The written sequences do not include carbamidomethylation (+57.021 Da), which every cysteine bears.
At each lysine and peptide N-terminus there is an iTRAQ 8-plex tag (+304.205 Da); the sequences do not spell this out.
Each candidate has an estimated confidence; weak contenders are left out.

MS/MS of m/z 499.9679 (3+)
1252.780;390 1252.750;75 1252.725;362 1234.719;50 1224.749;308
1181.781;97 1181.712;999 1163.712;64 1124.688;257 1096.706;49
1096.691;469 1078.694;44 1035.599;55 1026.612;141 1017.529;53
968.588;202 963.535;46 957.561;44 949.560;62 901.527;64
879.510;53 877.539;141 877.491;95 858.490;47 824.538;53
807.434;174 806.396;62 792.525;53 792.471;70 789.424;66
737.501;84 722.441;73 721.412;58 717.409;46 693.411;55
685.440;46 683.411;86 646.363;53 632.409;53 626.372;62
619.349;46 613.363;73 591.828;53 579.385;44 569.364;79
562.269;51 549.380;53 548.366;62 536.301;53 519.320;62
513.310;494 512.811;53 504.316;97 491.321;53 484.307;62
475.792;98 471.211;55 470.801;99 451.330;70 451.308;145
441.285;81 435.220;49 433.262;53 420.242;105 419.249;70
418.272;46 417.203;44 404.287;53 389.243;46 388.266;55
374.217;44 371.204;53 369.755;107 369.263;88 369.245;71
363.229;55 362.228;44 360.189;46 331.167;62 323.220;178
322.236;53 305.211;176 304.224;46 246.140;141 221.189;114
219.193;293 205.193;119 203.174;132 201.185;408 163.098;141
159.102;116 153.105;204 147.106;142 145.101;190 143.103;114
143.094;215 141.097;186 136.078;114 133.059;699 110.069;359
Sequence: KSGSGVGALN (high, 99%)
Modifications: only the fixed ones | Chemical formula: C50[13C]14H112N18[15N]2O20 | Error: +3.1 ppm | Cleavages seen: 9 of 9 | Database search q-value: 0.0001 | Observed mass: 1496.882 Da
Fragment annotation: 133.059 y(1) +N, 246.140 y(2) +L, 737.501 b(1) +K, 369.263 b(1)++, 824.538 b(2) +S, 441.285 b(3)++ +G, 968.588 b(4) +S, 513.310 b(5)++ +G, 1124.688 b(6) +V, 1181.712 b(7) +G, 1252.750 b(8) +A, 683.411 b(9)++ +L, 475.792 b(4)-H2O++, 504.316 b(5)-H2O++, 1163.712 b(7)-H2O, 1234.719 b(8)-H2O, 1096.691 a(6), 1224.749 a(8), 305.211 cleaved tag

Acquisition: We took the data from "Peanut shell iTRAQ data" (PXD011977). The sample was sourced from Arachis hypogaea. Conditions of this sample: run type: fraction series; material: shell; extract: high-pH reversed-phase peptide fraction; itraq channels: mixed treatment conditions. Proteolysis was carried out with trypsin. Measured on TripleTOF 5600.